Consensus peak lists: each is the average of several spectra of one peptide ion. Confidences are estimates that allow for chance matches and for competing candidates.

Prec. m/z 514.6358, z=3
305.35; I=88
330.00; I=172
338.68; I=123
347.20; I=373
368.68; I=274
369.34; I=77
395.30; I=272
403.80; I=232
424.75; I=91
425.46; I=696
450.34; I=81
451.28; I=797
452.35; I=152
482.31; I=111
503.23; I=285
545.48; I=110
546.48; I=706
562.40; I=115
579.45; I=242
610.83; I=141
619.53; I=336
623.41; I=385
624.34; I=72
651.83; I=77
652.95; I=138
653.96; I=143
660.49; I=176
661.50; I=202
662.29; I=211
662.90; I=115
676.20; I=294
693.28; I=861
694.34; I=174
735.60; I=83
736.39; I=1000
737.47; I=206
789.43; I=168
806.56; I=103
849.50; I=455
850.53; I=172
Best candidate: (itraq8)-SC(cam)ALINQK(itraq8)
Reliability: high, 99%
Chemical formula: C52[13C]14H116N18[15N]2O19S | Backbone bonds with an ion: 5 of 7 | Stretches of unproven order: S1-A3
Assigned peaks:
305.35; I=88 ?
330.00; I=172 ?
338.68; I=123 ?
347.20; I=373 y3^2
368.68; I=274 b4^2
369.34; I=77 ?
395.30; I=272 ?
403.80; I=232 y4^2
424.75; I=91 ?
425.46; I=696 b5^2
450.34; I=81 ?
451.28; I=797 y1
452.35; I=152 y1 iso1
482.31; I=111 b6^2
503.23; I=285 ?
545.48; I=110 ?
546.48; I=706 b7^2
562.40; I=115 y2-NH3
579.45; I=242 y2
610.83; I=141 ?
619.53; I=336 ?
623.41; I=385 b3
624.34; I=72 b3 iso1
651.83; I=77 ?
652.95; I=138 ?
653.96; I=143 ?
660.49; I=176 ?
661.50; I=202 ?
662.29; I=211 ?
662.90; I=115 ?
676.20; I=294 ?
693.28; I=861 y3
694.34; I=174 y3 iso1
735.60; I=83 ?
736.39; I=1000 b4
737.47; I=206 b4 iso1
789.43; I=168 ?
806.56; I=103 y4
849.50; I=455 b5
850.53; I=172 b5 iso1

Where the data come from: Organism: Arabidopsis thaliana. Peptides were fragmented with CID. Fragments were measured at unit resolution, so match them within 0.5 m/z.